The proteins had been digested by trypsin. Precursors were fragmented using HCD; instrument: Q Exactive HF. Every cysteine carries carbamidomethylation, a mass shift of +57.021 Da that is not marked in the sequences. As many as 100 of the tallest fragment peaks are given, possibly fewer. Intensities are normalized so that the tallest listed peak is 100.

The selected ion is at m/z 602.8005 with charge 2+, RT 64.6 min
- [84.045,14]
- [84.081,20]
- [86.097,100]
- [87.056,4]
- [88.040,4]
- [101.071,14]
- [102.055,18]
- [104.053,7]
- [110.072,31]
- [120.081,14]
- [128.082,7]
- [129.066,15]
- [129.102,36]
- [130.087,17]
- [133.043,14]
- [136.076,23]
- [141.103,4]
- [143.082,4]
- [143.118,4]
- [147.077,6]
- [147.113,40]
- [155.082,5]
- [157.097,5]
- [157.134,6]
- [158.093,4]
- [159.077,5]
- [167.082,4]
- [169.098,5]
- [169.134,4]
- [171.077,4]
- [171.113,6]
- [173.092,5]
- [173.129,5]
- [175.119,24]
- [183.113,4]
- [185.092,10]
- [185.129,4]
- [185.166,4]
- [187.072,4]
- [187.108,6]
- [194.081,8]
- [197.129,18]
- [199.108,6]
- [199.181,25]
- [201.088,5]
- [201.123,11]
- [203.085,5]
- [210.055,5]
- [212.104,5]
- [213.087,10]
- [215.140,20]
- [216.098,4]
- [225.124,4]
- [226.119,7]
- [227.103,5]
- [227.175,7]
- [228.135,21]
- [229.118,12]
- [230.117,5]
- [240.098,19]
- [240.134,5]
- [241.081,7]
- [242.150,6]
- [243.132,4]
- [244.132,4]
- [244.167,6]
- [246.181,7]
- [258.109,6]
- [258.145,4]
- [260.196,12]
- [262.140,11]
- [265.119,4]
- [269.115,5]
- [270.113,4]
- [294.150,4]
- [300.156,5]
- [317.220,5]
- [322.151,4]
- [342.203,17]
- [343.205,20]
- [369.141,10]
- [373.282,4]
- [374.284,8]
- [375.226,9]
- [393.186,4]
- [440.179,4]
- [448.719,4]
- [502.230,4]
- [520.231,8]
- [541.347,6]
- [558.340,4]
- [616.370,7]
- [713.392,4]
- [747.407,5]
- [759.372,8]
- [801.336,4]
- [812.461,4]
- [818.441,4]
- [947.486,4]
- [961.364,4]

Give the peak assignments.
84.05 [imm E-H2O], 84.08 [imm K-NH3], 86.10 [imm L/I], 101.07 [imm Q], 102.06 [a1], 104.05 [imm M], 129.10 [y1-H2O], 130.09 [y1-NH3], 147.11 [y1], 240.10 [b2-H2O], 241.08 [b2-NH3], 246.18 [y2], 258.11 [b2], 300.16 [internal-GEL], 317.22 [y3], 369.14 [b3-H2O], 440.18 [b4-H2O], 616.37 [y6], 747.41 [y7], 818.44 [y8], 947.49 [y9]

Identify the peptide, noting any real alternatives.
EQEAMGELAVK (very strong)

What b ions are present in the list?
b2.

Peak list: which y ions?
y1, y2, y3, y6, y7, y8 and y9.